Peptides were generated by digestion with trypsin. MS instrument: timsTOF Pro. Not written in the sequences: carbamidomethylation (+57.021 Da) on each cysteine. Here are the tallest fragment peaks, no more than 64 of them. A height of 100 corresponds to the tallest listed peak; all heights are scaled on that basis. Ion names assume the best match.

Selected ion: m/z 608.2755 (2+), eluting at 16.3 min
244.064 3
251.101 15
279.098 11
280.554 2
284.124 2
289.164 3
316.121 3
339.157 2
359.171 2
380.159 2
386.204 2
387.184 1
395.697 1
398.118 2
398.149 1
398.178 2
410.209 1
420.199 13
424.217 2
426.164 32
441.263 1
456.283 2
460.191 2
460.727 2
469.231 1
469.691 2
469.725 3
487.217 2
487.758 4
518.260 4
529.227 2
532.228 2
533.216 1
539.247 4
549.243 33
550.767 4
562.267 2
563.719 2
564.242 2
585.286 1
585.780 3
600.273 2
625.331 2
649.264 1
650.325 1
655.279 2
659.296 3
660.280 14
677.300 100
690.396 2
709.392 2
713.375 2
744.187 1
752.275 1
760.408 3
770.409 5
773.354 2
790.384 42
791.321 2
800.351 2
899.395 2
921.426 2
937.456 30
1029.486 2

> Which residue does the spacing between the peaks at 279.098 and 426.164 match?
The observed gap, 147.066, agrees with the residue mass of phenylalanine (F), 147.068.

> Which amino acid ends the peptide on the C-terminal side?
R, arginine.

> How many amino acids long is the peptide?
Residues: 9.

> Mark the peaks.
y(2)+ +NR at 289.164, y(3)+ +M at 420.199, y(4)+ +E at 549.243, y(5)+ +Q at 677.300, y(5)++ at 339.157, y(6)+ +I at 790.384, y(6)++ at 395.697, y(7)+ +F at 937.456, y(7)++ at 469.231, y(8)++ +Y at 550.767, b(2)+ +DY at 279.098, b(3)+ +F at 426.164, b(4)+ +I at 539.247, y(4)-NH3+ at 532.228, y(5)-H2O+ at 659.296, y(5)-NH3+ at 660.280, y(6)-NH3+ at 773.354, y(6)-NH3++ at 387.184, y(7)-NH3++ at 460.727, a(2)+ at 251.101, a(3)+ at 398.178, int FIQE at 518.260

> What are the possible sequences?
1) DYFIQEMNR 0.99

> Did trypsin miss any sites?
There are none.